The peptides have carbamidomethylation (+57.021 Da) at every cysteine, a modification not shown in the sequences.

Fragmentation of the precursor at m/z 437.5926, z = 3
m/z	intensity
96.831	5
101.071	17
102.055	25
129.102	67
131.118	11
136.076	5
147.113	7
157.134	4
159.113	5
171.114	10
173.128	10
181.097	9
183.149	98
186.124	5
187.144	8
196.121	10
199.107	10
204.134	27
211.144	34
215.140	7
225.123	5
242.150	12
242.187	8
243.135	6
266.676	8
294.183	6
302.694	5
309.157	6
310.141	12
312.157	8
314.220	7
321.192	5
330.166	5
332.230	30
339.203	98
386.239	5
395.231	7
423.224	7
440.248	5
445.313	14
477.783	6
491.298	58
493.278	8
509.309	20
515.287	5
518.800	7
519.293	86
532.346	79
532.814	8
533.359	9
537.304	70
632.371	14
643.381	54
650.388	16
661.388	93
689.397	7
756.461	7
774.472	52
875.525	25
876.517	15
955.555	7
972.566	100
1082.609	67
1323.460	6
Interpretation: PIQPTLESLKGK
Confidence in the match: high
PTMs: none; Elemental formula: C59H103N15O18; Theoretical neutral mass: 1309.7606 Da; Precursor error: -3.5 ppm; Intensity explained: 81%; Cleavage: one end was not made by the enzyme; Residues whose order the peaks leave open: P1-I2
Marked peaks: y9 at 972.566; a2 at 183.149; b3 at 339.203; y6 at 661.388; b5-H2O at 519.293; y5 at 532.346; b5 at 537.304; y1-H2O at 129.102; y6-H2O at 643.381; y7 at 774.472; b2 at 211.144; y3 at 332.230; y2 at 204.134; imm. E at 102.055; y8 at 875.525; a5 at 509.309; imm. Q at 101.071; b6 at 650.388; y4 at 445.313; b6-H2O at 632.371; int(IQ) at 242.150; int(PT-CO) at 171.114; int(PT) at 199.107; int(PT-H2O) at 181.097; y5 2+ at 266.676; int(LES-H2O) at 312.157; int(LK) at 242.187; int(TL-CO) at 187.144; y7-H2O at 756.461; int(TL) at 215.140; y3-H2O at 314.220; y9-NH3 at 955.555; y1 at 147.113; int(LE) at 243.135; y9-H2O 2+ at 477.783; y2-H2O at 186.124; int(IQPT) at 440.248; int(SLKG) at 386.239; b3-H2O at 321.192; int(LES) at 330.166; int(LE-H2O) at 225.123

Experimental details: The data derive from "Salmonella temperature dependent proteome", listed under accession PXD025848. Sample origin: Salmonella enterica subsp. enterica serovar Typhimurium str. 14028S. The study examines how Salmonella Typhimurium adapts its proteome to growth outside the host, combining nutrient-rich (LB) or minimal (PCN) medium with growth temperatures from 8 °C to 37 °C. Whole-cell lysates of wild-type cultures at late-log phase were analysed by label-free quantification, with three biological replicates per condition. Each lower temperature was compared with 37 °C in the same medium. The protein sample was treated with trypsin for digestion. Spectrometer: Q Exactive.